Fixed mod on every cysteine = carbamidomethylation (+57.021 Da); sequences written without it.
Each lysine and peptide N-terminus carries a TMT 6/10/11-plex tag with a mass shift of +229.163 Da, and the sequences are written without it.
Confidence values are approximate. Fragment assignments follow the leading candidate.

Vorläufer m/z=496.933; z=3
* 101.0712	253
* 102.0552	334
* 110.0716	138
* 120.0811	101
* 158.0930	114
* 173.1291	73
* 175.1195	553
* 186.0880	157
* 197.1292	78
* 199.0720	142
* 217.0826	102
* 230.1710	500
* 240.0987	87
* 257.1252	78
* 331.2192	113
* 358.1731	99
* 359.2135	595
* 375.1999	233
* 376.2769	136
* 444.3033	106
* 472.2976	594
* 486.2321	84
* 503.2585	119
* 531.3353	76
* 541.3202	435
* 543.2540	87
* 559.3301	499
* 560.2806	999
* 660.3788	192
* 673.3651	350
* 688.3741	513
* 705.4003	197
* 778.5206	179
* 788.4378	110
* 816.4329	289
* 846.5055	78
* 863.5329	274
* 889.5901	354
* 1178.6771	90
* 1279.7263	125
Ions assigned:
- y1+ +R, 175.1195
- y3+ +AE, 375.1999
- y4+ +Q, 503.2585
- y5+ +G, 560.2806
- y6+ +L, 673.3651
- b1+ +E, 359.2135
- b2+ +L, 472.2976
- b3+ +S, 559.3301
- b4+ +E, 688.3741
- b5+ +Q, 816.4329
- y1-NH3+, 158.0930
- y3-NH3+, 358.1731
- y4-NH3+, 486.2321
- y5-NH3+, 543.2540
- b3-H2O+, 541.3202
- a1+, 331.2192
- a2+, 444.3033
- a3+, 531.3353
- a4+, 660.3788
- a5+, 788.4378
- GQ internal, 186.0880
- SE-H2O internal, 199.0720
- SE internal, 217.0826
- GQA internal, 257.1252
- imm(Q), 101.0712
- imm(E), 102.0552
- intact tag, 230.1710
Match: ELSEQLGQAER
Estimated confidence: very high
Monoisotopic mass: 1487.7783 Da; Bonds covered: 9 of 10; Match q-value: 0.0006; Protein match: Epiplakin (EPPK1, P58107); Stretches of unproven order: A9-E10

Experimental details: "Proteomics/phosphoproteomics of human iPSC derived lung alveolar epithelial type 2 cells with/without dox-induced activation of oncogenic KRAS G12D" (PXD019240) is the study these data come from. Sample organism: Homo sapiens. Sample conditions: strain: iPSC line with NKX2-1 GFP and SFTPC tdTomato reporters; material: iPSC-derived alveolar epithelial type 2 cells; genotype: doxycycline-inducible KRAS G12D in AAVS1; extract: whole proteome; tmt mix: doxycycline vs vehicle. The digest was prepared with trypsin. What were the spectra measured on? Q Exactive HF-X. The software merged each recognised isotope cluster into one peak at charge 1.